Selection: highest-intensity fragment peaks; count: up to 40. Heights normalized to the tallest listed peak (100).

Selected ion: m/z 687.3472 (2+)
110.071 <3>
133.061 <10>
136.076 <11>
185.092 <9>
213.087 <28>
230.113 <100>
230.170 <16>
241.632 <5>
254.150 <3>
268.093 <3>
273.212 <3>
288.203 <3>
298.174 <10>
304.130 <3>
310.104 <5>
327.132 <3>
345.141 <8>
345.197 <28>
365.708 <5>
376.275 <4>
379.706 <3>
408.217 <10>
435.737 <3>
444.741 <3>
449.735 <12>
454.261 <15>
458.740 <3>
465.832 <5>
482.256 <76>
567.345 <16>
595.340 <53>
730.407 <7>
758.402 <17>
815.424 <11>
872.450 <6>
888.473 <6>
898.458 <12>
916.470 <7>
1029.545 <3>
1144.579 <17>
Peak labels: 133.061 is y1 | 230.113 is y2 | 345.141 is y3 | 345.197 is b1 | 482.256 is b2 | 595.340 is b3 | 758.402 is b4 | 815.424 is b5 | 408.217 is b5²⁺ | 916.470 is b6 | 458.740 is b6²⁺ | 1144.579 is b8 | 213.087 is y2-NH3 | 327.132 is y3-H2O | 898.458 is b6-H2O | 449.735 is b6-H2O²⁺ | 454.261 is a2 | 567.345 is a3 | 730.407 is a4 | 888.473 is a6 | 110.071 is Imm-H | 136.076 is Imm-Y | 230.170 is tag ion
Interpretation: (tmt)-DHLYGTLDPN
Match probability: 99%
Molecular formula: C58[13C]4H93N14[15N]O20 | Matched intensity: 86% | Order not fixed by the main ion series: none

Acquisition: Species in the dataset: Homo sapiens and Mus musculus. For digestion, trypsin was used. Fragmentation technique: HCD.